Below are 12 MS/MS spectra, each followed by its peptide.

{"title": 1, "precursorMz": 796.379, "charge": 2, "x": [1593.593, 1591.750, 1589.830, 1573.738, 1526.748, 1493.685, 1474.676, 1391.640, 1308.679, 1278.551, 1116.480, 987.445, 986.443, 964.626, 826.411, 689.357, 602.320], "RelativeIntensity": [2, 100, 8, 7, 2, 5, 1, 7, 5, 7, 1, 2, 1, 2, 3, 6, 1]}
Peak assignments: y5 at 602.320, y6 at 689.357, y7 at 826.411, y8 at 986.443, y10 at 1278.551, y11 at 1391.640, y12-H2O at 1474.676, precursor at 1591.750
Matches: {"VTLYEC(+57.02)HSQGEIR": "confident"}
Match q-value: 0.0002
Residues the ladder does not order: V1-T2, Y4-E5, Q9-R13

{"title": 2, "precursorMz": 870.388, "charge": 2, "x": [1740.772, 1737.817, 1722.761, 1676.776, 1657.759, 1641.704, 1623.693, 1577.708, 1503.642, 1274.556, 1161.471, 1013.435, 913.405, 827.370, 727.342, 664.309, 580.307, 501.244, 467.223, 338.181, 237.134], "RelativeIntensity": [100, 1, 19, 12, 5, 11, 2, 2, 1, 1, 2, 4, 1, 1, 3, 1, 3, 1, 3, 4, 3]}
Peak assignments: b2 at 237.134, b3 at 338.181, b4 at 467.223, y3 at 501.244, b5 at 580.307, y4 at 664.309, b6 at 727.342, y5 at 827.370, b8 at 913.405, y7 at 1013.435, y11 at 1503.642
Matches: {"VHTELM(+15.99)GEYYYYR": "fairly confident"}
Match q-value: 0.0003
Residues the ladder does not order: V1-H2, G7-E8, Y11-R13

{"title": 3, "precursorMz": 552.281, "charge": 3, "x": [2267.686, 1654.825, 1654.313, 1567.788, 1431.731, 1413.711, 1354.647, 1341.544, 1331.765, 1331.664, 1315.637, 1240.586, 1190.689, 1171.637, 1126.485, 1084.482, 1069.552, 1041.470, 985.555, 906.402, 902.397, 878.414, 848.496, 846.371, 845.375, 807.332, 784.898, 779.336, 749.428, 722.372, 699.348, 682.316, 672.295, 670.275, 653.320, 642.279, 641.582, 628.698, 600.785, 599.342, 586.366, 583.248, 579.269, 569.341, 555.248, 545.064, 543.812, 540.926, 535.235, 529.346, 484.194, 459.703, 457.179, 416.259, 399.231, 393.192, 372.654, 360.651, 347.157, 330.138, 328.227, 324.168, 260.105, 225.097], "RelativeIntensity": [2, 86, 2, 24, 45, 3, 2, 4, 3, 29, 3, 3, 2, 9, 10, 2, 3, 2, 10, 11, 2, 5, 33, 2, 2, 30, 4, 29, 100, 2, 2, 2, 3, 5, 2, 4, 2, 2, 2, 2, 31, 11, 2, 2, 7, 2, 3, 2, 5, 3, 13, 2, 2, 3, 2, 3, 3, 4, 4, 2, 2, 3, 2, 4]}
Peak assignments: b2 at 225.097, internal VC(+57.02) at 260.105, b3 at 324.168, y3-NH3 at 399.231, y3 at 416.259, b4 at 484.194, y4 at 529.346, b8^2 at 535.235, y5-NH3 at 569.341, y5 at 586.366, a5 at 642.279, b5 at 670.275, y6 at 749.428, a6 at 779.336, b6 at 807.332, y7 at 848.496, b7 at 906.402, y8 at 985.555, b9 at 1126.485, y9 at 1171.637, y10 at 1331.664, y11-NH3 at 1413.711, y12 at 1567.788, precursor at 1654.825
Matches: {"SHVC(+57.02)WHVYGLLQR": "confident"}
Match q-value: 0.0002
Residues the ladder does not order: L11-R13

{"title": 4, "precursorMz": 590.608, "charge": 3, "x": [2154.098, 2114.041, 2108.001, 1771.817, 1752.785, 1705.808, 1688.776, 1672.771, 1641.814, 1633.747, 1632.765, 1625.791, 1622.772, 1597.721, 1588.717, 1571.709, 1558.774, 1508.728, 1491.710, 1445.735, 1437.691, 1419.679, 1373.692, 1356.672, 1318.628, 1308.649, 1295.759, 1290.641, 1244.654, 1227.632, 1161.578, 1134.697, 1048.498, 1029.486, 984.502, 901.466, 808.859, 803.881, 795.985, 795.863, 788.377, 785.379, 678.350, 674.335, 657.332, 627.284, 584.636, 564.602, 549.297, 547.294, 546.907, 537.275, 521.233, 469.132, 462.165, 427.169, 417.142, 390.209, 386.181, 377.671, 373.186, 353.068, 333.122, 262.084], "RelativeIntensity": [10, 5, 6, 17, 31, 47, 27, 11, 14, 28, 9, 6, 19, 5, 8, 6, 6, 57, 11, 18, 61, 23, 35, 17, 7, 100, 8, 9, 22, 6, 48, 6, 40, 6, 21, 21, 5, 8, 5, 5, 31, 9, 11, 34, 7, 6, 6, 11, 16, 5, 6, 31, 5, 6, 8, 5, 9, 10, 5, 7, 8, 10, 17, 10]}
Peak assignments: b2 at 262.084, b3 at 333.122, y3-NH3 at 373.186, y6-NH3^2 at 386.181, y3 at 390.209, b4 at 462.165, y4 at 537.275, y5 at 674.335, y6 at 788.377, y7 at 901.466, y8-CH4SO at 984.502, y8 at 1048.498, y9 at 1161.578, y10-CH4SO at 1244.654, y10-H2O at 1290.641, y10 at 1308.649, y11-CH4SO at 1373.692, y11-H2O at 1419.679, y11 at 1437.691, y12-NH3 at 1491.710, y12 at 1508.728, y13-CH4SO at 1558.774, y13 at 1622.772
Matches: {"M(+15.99)NAEFIM(+15.99)LNHFSQR": "confident"}
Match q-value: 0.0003
Residues the ladder does not order: S12-R14

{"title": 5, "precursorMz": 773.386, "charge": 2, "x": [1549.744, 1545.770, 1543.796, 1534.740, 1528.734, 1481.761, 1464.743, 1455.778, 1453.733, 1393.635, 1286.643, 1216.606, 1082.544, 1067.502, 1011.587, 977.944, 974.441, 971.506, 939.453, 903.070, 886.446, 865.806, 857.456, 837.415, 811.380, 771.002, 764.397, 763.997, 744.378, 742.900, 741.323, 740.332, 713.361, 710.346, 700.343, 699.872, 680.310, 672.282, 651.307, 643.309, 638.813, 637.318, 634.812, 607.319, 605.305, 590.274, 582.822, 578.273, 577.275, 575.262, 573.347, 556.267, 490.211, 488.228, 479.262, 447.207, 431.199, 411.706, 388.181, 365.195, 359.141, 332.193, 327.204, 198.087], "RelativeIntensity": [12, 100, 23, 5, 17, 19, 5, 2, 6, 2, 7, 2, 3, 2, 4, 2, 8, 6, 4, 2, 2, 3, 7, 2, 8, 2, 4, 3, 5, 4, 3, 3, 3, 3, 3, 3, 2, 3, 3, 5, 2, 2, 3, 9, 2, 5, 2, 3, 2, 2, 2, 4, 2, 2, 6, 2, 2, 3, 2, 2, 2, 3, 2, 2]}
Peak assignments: y3 at 332.193, b3 at 447.207, y4 at 479.262, b4 at 575.262, y5 at 607.319, y10-NH3^2 at 634.812, b5-NH3 at 672.282, y11^2 at 699.872, y6 at 744.378, y7 at 857.456, b7 at 939.453, y8 at 971.506, b8 at 1067.502, y9-NH3 at 1082.544, precursor at 1545.770
Matches: {"M(+15.99)LWQNLHQFGQK": "confident"}
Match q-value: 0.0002
Residues the ladder does not order: L2-W3, G10-K12

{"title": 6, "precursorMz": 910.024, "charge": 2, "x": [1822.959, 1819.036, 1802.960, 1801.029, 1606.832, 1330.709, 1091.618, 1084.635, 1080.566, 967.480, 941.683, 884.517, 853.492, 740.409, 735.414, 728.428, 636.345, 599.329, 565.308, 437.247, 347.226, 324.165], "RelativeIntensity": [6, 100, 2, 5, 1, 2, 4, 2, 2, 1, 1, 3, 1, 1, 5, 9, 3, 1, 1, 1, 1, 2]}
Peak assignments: b3 at 324.165, y3 at 347.226, b4 at 437.247, b6 at 565.308, b7 at 636.345, y7 at 728.428, b8 at 735.414, y9 at 884.517, y11 at 1084.635, b12 at 1091.618, precursor at 1819.036
Matches: {"HSVLGAAVSIGVPQGVSLK": "fairly confident"}
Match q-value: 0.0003
Residues the ladder does not order: H1-V3, G5-A6, S9-I10, G11-V12, P13-V16, S17-K19

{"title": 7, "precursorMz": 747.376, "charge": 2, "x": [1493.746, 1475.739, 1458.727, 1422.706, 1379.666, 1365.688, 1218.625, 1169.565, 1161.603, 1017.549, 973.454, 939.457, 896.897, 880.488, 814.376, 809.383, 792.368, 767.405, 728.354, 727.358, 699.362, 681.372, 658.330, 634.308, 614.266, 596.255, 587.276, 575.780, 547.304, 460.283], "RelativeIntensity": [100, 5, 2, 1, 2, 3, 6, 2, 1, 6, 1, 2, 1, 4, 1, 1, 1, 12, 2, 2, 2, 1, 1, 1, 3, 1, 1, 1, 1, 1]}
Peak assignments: y4 at 460.283, b7-H2O at 596.255, b7 at 614.266, a8 at 699.362, b8 at 727.358, y7 at 767.405, b9 at 814.376, y8 at 880.488, y9 at 1017.549, y11 at 1161.603, y12 at 1218.625, y13 at 1365.688, y14 at 1422.706, precursor at 1493.746
Matches: {"AGFGGSHISGYATLR": "confident"}
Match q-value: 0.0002
Residues the ladder does not order: G5-S6, G10-Y11, A12-R15

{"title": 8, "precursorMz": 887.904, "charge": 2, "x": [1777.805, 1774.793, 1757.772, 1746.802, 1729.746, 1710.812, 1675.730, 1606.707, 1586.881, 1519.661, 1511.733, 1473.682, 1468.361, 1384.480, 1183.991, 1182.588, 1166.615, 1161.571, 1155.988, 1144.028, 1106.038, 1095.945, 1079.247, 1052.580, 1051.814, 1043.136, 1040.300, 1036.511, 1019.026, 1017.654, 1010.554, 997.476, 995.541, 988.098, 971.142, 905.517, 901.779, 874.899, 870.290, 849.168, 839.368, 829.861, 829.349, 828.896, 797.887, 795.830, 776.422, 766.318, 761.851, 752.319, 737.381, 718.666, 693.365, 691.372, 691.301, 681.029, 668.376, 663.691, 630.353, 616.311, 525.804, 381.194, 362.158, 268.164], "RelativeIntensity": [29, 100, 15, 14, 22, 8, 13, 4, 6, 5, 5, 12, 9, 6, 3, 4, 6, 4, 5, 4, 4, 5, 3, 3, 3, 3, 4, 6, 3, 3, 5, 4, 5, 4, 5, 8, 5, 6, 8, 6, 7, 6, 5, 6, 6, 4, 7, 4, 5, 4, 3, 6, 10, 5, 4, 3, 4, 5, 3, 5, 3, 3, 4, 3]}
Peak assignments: y5 at 693.365, b6 at 870.290, y7 at 905.517, y8 at 1052.580, y9 at 1166.615, y11 at 1473.682, precursor at 1774.793
Matches: {"WDM(+15.99)C(+57.02)NFLVNLQYR": "fairly confident"}
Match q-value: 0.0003
Residues the ladder does not order: W1-D2, M3-C4, L7-V8, N9-R13

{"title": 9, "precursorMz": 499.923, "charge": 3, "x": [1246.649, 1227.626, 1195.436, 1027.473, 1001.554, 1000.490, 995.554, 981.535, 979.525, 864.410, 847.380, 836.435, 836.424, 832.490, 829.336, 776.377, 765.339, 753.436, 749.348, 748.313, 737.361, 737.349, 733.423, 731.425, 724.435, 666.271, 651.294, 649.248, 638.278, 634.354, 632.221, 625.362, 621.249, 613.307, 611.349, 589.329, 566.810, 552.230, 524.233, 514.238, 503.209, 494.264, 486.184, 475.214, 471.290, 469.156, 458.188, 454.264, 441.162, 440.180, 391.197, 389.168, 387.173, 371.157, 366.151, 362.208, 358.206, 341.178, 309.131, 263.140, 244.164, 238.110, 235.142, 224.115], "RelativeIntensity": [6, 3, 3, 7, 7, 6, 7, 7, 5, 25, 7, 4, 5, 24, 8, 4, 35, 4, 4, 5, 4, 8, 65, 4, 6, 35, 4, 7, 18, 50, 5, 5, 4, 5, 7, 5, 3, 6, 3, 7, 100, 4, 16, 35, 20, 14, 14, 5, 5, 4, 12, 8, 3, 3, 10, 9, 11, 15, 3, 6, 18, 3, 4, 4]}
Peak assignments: y2 at 244.164, y6-H2O^2 at 358.206, a5 at 638.278, b5-NH3 at 649.248, b5 at 666.271, y6 at 733.423, b6-NH3 at 748.313, b6 at 765.339, y7 at 832.490
Matches: {"FFPNC(+57.02)VFLQTPK": "fairly confident"}
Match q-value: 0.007
Residues the ladder does not order: F1-C5, F7-T10, P11-K12

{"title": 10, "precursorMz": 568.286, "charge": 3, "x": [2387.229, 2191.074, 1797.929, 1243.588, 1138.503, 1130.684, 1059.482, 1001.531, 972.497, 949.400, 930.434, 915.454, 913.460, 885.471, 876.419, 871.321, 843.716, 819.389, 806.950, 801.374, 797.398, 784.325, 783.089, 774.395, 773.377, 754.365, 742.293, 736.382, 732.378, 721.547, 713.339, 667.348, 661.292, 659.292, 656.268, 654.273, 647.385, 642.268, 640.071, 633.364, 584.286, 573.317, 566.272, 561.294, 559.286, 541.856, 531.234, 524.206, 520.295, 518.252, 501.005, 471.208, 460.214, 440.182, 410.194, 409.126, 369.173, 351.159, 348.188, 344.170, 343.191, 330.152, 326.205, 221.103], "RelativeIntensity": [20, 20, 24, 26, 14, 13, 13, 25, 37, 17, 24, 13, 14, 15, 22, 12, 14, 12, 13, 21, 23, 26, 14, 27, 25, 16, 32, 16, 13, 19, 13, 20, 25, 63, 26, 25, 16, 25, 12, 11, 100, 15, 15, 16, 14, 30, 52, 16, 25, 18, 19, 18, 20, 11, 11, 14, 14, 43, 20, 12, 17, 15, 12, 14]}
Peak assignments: b2-CH4SO at 221.103, y5^2 at 330.152, b4 at 471.208, y4 at 531.234, b5-H2O at 566.272, b5 at 584.286, y5-NH3 at 642.268, y5 at 659.292, b6-H2O at 713.339, y6-H2O at 754.365, y7 at 885.471, b8-H2O at 913.460, y8 at 972.497
Matches: {"M(+15.99)HSVLFSILQC(+57.02)HSK": "fairly confident"}
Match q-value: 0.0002
Residues the ladder does not order: M1-V4, C11-K14

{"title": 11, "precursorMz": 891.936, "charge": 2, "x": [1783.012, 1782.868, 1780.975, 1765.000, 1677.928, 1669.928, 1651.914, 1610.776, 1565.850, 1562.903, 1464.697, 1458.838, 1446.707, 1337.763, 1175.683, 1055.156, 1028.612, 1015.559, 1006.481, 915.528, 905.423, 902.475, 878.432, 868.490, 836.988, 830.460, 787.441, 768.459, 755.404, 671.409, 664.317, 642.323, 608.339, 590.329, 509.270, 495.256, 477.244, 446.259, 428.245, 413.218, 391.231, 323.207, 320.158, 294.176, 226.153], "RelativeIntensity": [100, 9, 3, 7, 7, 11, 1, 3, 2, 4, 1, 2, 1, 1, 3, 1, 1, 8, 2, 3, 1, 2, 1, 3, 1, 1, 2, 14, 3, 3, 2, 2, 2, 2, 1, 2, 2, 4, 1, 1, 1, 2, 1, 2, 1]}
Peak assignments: y2 at 294.176, b3 at 320.158, b6 at 664.317, b8 at 878.432, y7 at 905.423, y8 at 1006.481, y12-NH3 at 1446.707, y13 at 1610.776
Matches: {"TAFVNMLTC(+57.02)SQVHFK": "fairly confident"}
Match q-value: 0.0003
Residues the ladder does not order: T1-A2, V4-M6, C9-H13, F14-K15

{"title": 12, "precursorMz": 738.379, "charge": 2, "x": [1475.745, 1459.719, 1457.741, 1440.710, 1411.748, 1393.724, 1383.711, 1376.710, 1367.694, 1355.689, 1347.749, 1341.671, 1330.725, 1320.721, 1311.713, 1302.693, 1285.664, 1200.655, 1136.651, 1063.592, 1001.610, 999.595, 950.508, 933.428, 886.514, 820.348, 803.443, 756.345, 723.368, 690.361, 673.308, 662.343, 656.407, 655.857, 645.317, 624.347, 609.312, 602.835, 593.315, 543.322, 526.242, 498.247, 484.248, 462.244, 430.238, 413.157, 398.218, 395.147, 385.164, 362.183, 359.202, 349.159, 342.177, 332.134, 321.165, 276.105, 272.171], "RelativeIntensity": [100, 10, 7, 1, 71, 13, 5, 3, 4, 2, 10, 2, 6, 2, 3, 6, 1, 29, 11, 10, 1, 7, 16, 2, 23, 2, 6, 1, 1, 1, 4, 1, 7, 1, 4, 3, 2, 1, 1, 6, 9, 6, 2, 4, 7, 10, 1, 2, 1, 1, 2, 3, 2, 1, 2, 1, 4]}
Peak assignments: y2 at 272.171, y3-NH3 at 342.177, b3-CH4SO at 349.159, y3 at 359.202, a3 at 385.164, b3-H2O at 395.147, internal HLF at 398.218, b3 at 413.157, y4 at 430.238, b4-CH4SO at 462.244, a4 at 498.247, b4 at 526.242, y5 at 543.322, b5-CH4SO at 609.312, a5 at 645.317, y11-H2O^2 at 655.857, y6 at 656.407, b5 at 673.308, b6-CH4SO at 756.345, y7 at 803.443, b6 at 820.348, y8-CH4SO at 886.514, b7 at 933.428, y8 at 950.508, y9-CH4SO at 999.595, y9 at 1063.592, y10-CH4SO at 1136.651, y10 at 1200.655, precursor at 1475.745
Matches: {"M(+15.99)QHLFM(+15.99)ILASPR": "confident"}
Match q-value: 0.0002
Residues the ladder does not order: M1-Q2, P11-R12

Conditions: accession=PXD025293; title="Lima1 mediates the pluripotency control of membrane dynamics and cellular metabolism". The sample under study is from Mus musculus. Digestion protease: trypsin. Source instrument: timsTOF Pro. Fragments with a clear isotope pattern were recalculated as singly charged ions.